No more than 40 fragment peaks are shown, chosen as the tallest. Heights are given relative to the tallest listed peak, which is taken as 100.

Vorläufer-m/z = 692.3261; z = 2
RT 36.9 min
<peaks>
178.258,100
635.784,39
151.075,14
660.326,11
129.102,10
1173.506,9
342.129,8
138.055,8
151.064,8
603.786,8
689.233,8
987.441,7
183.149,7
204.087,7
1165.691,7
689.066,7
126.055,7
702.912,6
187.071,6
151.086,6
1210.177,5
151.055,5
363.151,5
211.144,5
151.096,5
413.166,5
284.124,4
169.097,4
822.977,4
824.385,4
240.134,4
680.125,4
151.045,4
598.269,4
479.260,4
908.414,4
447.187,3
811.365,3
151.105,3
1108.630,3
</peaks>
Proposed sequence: LPGEYSM(ox)KVTGEG
P(correct): 90%
Lower-ranked matches: none in contention
Precursor error: -0.8 ppm
Bond coverage: 5 of 12
Organism: Homo sapiens
Marked peaks:
  183.149 a2
  187.071 y2-H2O
  211.144 b2
  284.124 internal PGE
  363.151 y4
  447.187 internal PGEY
  603.786 y12-CH4SO²⁺
  635.784 y12²⁺
  660.326 precursor-CH4SO²⁺
  824.385 y8
  987.441 y9
  1173.506 y11

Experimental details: Origin (species): Homo sapiens. The peptides were not produced by a protease digestion step. Mass spectrometer: Orbitrap Fusion Lumos. Fragmentation method: HCD.